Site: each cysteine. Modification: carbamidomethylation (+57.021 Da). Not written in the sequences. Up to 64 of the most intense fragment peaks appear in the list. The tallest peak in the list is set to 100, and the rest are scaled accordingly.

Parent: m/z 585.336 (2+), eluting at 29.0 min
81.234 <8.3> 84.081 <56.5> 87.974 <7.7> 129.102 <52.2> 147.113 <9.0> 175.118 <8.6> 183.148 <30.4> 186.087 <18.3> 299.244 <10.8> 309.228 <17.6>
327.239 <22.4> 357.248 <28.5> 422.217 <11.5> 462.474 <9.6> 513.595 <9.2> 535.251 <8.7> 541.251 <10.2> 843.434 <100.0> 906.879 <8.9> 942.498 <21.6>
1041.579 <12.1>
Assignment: KVVPSIQQDR, probability 0.90
Molecular formula: C50H88N16O16; Matched intensity: 56%; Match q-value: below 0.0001; Source protein: Histidine ammonia-lyase (hutH, A0ABM5M2N5)
Fragment ions: 175.118 is y1; 843.434 is y7; 422.217 is y7^2; 942.498 is y8; 1041.579 is y9; 327.239 is b3; 309.228 is b3-18; 299.244 is a3; 84.081 is K-17 immonium

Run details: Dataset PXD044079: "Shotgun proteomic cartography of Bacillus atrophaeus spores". The biological material was derived from Bacillus atrophaeus ATCC 9372. Protease used: trypsin. The experiment used Q Exactive HF as its mass spectrometer.